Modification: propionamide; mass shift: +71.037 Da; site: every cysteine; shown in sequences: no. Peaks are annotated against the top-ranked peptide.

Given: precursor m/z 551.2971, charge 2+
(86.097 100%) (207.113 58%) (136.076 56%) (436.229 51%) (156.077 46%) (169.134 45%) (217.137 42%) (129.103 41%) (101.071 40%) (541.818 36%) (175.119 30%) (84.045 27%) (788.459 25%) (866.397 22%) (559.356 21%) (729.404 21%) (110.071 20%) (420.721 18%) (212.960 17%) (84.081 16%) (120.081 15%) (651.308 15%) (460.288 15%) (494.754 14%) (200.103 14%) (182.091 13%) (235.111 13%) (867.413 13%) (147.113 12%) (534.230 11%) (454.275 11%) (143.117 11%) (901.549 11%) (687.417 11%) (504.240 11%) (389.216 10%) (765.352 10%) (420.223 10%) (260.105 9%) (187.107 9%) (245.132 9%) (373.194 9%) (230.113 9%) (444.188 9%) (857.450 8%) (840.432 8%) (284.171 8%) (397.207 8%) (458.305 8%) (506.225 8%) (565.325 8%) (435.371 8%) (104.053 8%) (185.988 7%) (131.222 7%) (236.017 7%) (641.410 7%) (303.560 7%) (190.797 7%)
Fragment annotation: 156.077 = y1 +H; 284.171 = y2 +K; 454.275 = y4 +GL; 729.404 = y6 +FQ; 857.450 = y7 +Q; 494.754 = y8++ +M; 245.132 = b2 +LM; 373.194 = b3 +Q; 840.432 = y7-NH3; 420.721 = y7-NH3++; 217.137 = a2; 84.045 = immonium Q-NH3; 84.081 = immonium K-NH3; 86.097 = immonium L/I; 101.071 = immonium Q; 104.053 = immonium M; 110.071 = immonium H; 120.081 = immonium F
Putative IDs:
1) LMQFQGLKH: 0.99
Modified residues: none
Mass error: -0.4 ppm
Intensity explained: 37%
Bond coverage: 6 of 8
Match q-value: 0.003
Organism: Bos taurus
Termini: one end was not made by the enzyme
Residues whose order the peaks leave open: F4-Q5, G6-L7

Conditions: Species: Bos taurus. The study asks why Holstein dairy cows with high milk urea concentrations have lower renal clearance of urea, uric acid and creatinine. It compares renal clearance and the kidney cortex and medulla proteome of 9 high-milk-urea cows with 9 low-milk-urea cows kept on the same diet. Recorded for this sample: strain: German Holstein; material: kidney cortex and medulla; medium: total mixed ration, 15% crude protein. Proteins were cut into peptides with trypsin. MS instrument: Q Exactive HF.